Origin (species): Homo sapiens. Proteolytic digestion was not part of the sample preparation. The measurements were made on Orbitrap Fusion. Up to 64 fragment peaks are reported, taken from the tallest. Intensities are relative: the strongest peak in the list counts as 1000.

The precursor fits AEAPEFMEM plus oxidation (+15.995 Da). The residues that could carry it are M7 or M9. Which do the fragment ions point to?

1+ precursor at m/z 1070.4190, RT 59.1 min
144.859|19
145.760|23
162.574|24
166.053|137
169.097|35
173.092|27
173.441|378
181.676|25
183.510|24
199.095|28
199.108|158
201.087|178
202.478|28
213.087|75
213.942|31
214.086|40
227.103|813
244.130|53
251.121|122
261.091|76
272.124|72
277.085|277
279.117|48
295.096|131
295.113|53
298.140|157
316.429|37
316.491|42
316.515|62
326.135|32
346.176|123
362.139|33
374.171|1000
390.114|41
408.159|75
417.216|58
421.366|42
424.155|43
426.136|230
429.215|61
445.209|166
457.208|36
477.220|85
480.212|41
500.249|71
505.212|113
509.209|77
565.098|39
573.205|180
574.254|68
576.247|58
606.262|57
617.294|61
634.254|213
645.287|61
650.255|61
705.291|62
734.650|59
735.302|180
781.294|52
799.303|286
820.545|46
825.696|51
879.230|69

When tested against y1 at 166.053 and y2 at 295.096, the placement at M9 holds and the placement at M7 does not. The modification is placed on M9, which gives AEAPEFMEM[Oxidation].

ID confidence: 0.99
Peak identities: 166.053 [y1] | 173.092 [a2] | 201.087 [b2] | 244.130 [a3] | 272.124 [b3] | 277.085 [y2-H2O] | 295.096 [y2] | 298.140 [internal EAP] | 362.139 [y3-CH4SO] | 374.171 [internal PEF] | 408.159 [internal EFM] | 426.136 [y3] | 445.209 [internal APEF] | 480.212 [b5-H2O] | 505.212 [internal PEFM] | 509.209 [y4-CH4SO] | 573.205 [y4] | 617.294 [a6] | 634.254 [internal PEFME] | 645.287 [b6] | 735.302 [y6-CH4SO] | 781.294 [y6-H2O] | 799.303 [y6]